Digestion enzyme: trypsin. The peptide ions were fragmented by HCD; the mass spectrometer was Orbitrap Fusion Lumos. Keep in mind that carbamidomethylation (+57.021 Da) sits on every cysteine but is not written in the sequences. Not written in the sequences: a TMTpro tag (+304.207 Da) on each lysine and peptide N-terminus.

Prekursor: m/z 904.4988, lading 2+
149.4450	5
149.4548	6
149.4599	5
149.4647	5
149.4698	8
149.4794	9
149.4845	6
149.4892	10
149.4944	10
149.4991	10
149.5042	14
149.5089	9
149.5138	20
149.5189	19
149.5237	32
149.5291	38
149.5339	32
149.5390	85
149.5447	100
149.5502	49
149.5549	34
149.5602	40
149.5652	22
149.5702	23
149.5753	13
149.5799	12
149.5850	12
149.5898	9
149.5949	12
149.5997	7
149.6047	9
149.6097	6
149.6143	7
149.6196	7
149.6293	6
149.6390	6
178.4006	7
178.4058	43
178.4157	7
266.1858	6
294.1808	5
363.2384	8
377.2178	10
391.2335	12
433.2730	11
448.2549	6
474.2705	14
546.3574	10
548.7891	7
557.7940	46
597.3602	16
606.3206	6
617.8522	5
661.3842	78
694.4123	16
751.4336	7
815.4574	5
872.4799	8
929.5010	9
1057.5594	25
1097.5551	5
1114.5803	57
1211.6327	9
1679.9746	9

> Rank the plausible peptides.
QLDPGGGQGPPPVTLA, 99%

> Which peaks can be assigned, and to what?
mz,ion
597.36,y6
694.41,y7
751.43,y8
433.27,b1
546.36,b2
661.38,b3
815.46,b5
872.48,b6
929.50,b7
1057.56,b8
1114.58,b9
1211.63,b10
1097.56,b9-NH3
294.18,internal PPV
391.23,internal PPPV

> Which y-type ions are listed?
y6, y7 and y8.